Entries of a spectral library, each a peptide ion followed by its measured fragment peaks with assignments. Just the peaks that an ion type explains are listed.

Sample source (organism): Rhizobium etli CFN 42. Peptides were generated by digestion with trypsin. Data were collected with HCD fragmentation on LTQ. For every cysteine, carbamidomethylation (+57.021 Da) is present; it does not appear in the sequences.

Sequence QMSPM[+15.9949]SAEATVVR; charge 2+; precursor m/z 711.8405
	1163.576(37) = y11
	1099.577(39) = y11-64
	1076.543(56) = y10
	1012.544(62) = y10-64
	979.488(17) = y9
	915.494(11) = y9-64
	832.454(57) = y8
	745.422(29) = y7
	702.836(54) = precursor-18(2+)
	674.385(33) = y6
	582.292(19) = y11(2+)
	545.342(23) = y5
	538.775(100) = y10(2+)
	506.775(20) = y10-64(2+)
	474.303(8) = y4
	347.139(25) = b3
	330.112(16) = b3-17
	329.128(23) = b3-18
	274.188(11) = y2
	260.107(26) = b2
	245.096(27) = int PM[+15.9949]
	243.080(8) = b2-17
	242.096(12) = b2-18
	232.112(19) = a2
	175.119(35) = y1
Certainty: confident

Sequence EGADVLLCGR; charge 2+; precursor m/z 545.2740
	903.473(9) = y8
	832.438(27) = y7
	717.409(22) = y6
	618.341(100) = y5
	505.256(73) = y4
	454.194(21) = b5-18
	392.172(37) = y3
	373.137(10) = b4
	355.126(53) = b4-18
	345.141(10) = a4
	232.141(12) = y2
	230.114(38) = a3
	187.072(12) = b2
	175.119(34) = y1
Certainty: confident

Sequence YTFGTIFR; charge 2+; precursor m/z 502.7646
	841.459(34) = y7
	823.443(4) = y7-18
	740.411(100) = y6
	593.342(50) = y5
	575.330(4) = y5-18
	536.320(10) = y4
	435.272(6) = y3
	322.188(4) = y2
	265.119(17) = b2
	247.108(12) = b2-18
	237.124(46) = a2
	175.119(39) = y1
	158.093(8) = y1-17
	136.076(65) = imm. Y
	120.081(31) = imm. F
Certainty: confident